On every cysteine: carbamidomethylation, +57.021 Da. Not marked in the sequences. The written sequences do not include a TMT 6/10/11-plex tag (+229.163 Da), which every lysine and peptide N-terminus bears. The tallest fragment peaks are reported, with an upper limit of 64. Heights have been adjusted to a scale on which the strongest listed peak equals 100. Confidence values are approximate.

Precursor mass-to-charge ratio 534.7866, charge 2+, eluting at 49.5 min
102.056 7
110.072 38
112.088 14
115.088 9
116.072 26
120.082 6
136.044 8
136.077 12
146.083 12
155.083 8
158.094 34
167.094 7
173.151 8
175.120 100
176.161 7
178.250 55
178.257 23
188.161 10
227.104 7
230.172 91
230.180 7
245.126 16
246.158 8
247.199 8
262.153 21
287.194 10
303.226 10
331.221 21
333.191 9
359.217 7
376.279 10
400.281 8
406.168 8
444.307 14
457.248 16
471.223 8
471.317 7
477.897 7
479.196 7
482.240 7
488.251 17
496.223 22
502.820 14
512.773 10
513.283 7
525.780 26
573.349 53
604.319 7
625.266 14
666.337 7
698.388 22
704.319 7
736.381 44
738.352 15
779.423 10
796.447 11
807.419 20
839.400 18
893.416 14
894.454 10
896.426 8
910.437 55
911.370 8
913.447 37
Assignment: TIEM(+31.99)ASR, 0.90
Modifications: dioxidation on M4 | Monoisotopic mass: 1067.5484 Da | Precursor mass error: +9.6 ppm | Explained intensity: 49% | Bonds covered: 6 of 6 | Protein's organism: Desulfitobacterium hafniense | Stretches of unproven order: none
Annotated peaks:
102.056 7 imm(E)
110.072 38 unknown
112.088 14 imm(R-NH3)
115.088 9 unknown
116.072 26 unknown
120.082 6 unknown
136.044 8 unknown
136.077 12 unknown
146.083 12 unknown
155.083 8 unknown
158.094 34 y1-NH3
167.094 7 unknown
173.151 8 unknown
175.120 100 y1
176.161 7 unknown
178.250 55 unknown
178.257 23 unknown
188.161 10 unknown
227.104 7 unknown
230.172 91 cleaved tag
230.180 7 unknown
245.126 16 y2-NH3
246.158 8 unknown
247.199 8 unknown
262.153 21 y2
287.194 10 unknown
303.226 10 a1
331.221 21 b1
333.191 9 y3
359.217 7 unknown
376.279 10 unknown
400.281 8 unknown
406.168 8 internal IEM(+31.99)
444.307 14 b2
457.248 16 unknown
471.223 8 unknown
471.317 7 unknown
477.897 7 unknown
479.196 7 y4-NH3
482.240 7 unknown
488.251 17 unknown
496.223 22 y4
502.820 14 unknown
512.773 10 unknown
513.283 7 unknown
525.780 26 p-H2O++
573.349 53 b3
604.319 7 unknown
625.266 14 y5
666.337 7 unknown
698.388 22 unknown
704.319 7 unknown
736.381 44 b4
738.352 15 y6
779.423 10 a5
796.447 11 unknown
807.419 20 b5
839.400 18 unknown
893.416 14 unknown
894.454 10 b6
896.426 8 unknown
910.437 55 unknown
911.370 8 unknown
913.447 37 unknown

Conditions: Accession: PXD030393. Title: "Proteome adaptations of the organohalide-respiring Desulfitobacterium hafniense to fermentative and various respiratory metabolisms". The material is from Desulfitobacterium hafniense DCB-2. Experimental condition: strain: DCB-2; material: cells; extract: OFF-Gel peptide fraction; fraction: 07. Peptides were generated by digestion with trypsin. MS instrument: Orbitrap Fusion Lumos | fragmentation: HCD.